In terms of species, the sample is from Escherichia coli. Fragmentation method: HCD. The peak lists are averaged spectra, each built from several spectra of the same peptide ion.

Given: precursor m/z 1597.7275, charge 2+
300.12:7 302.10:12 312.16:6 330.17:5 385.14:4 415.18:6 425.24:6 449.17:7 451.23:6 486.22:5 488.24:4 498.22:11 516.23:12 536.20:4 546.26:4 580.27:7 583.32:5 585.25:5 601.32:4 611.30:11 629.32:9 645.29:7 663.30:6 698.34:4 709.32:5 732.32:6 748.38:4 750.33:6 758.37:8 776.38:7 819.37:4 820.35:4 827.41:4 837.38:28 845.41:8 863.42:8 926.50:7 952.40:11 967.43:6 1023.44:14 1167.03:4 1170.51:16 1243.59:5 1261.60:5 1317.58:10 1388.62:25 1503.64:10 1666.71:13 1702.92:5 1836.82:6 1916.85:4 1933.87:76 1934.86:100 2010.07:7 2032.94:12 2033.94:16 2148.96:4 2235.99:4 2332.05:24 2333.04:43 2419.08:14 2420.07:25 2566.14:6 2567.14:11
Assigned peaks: 451.23 [y3] | 580.27 [y4] | 709.32 [y5] | 837.38 [y6] | 952.40 [y7] | 1023.44 [y8] | 1170.51 [y9] | 1317.58 [y10] | 1388.62 [y11] | 1503.64 [y12] | 1666.71 [y13] | 1836.82 [y15] | 1933.87 [y16] | 967.43 [y16 2+] | 2032.94 [y17] | 2332.05 [y20] | 2419.08 [y21] | 2566.14 [y22] | 302.10 [b3] | 415.18 [b4] | 516.23 [b5] | 629.32 [b6] | 776.38 [b7] | 863.42 [b8] | 1261.60 [b12] | 819.37 [y6-H2O] | 820.35 [y6-NH3] | 1916.85 [y16-NH3] | 498.22 [b5-H2O] | 611.30 [b6-H2O] | 758.37 [b7-H2O] | 845.41 [b8-H2O] | 1243.59 [b12-H2O] | 488.24 [a5] | 601.32 [a6] | 748.38 [a7] | 300.12 [internal-PSD] | 312.16 [internal-DVP] | 330.17 [internal-DIT] | 546.26 [internal-PGLYD] | 1934.86 [y16 13C] | 2033.94 [y17 13C] | 2333.04 [y20 13C] | 2420.07 [y21 13C] | 2567.14 [y22 13C]
Shortlist:
  GEDITLFSPSDVPGLYDAFFADQEEFER - 0.99
Modified residues: none
Bonds covered: 20 of 27
Protein: Ribonucleoside-diphosphate reductase 1 subunit alpha (nrdA, P00452)
Species: Escherichia coli
Stretches of unproven order: G1-D3, P9-D11, G14-L15, F26-R28